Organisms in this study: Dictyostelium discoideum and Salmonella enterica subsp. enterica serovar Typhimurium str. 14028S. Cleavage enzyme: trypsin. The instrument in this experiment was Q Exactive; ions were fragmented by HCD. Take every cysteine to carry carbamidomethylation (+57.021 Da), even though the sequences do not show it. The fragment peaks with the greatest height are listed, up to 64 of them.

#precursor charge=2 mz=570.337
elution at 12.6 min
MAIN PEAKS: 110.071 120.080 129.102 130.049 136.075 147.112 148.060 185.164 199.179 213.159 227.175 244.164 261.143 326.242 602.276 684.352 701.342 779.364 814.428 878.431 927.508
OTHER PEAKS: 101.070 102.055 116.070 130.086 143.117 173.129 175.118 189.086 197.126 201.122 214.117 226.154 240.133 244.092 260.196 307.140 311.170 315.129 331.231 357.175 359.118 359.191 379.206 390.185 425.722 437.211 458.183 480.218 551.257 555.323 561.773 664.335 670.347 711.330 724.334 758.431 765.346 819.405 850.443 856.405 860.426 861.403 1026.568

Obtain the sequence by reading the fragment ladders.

The 2+ precursor ion, m/z 570.337, has neutral mass 1138.659 Da.

y ions in order from the C-terminus, measured from water plus a proton (19.018):
y1 147.112: +128.094 = K
y2 244.164: +97.052 = P
y3 359.191: +115.027 = D
y5 602.276: +243.085 = a mass that would fit D + Q, or E + N, or G + W
y6 701.342: +99.066 = V
y7 814.428: +113.086 = L/I
y8 927.508: +113.080 = L/I
y9 1026.568: +99.060 = V
From the end of the y ladder to the whole peptide (MH+): 113.10 = L/I

The b-ion series, read from the N-terminus, with a start of 1.007 (one proton):
b2 213.159: +212.152 = a mass that would fit L/I + V
b3 326.242: +113.083 = L/I

Reading, N- to C-terminus: LVLLV[243.085 Da]DPK (unresolved stretches are given as masses). Read L as L or I.

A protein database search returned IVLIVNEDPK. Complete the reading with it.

243.085 = NE (calculated 243.086)
Its calculated mass is 1138.660 Da, and the precursor gives 1138.659.

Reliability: almost certain
Assignments:
m/z 185.164: a2
m/z 244.164: y2
m/z 213.159: b2
m/z 927.508: y8
m/z 701.342: y6
m/z 326.242: b3
m/z 147.112: y1
m/z 814.428: y7
m/z 129.102: y1-H2O
m/z 199.179: int(LI-CO)
m/z 227.175: int(LI)
m/z 602.276: y5
m/z 458.183: int(VNED)
m/z 244.092: int(NE)
m/z 130.086: y1-NH3
m/z 102.055: imm. E
m/z 359.118: int(NED)
m/z 226.154: y2-H2O
m/z 1026.568: y9
m/z 359.191: y3
m/z 214.117: int(VN)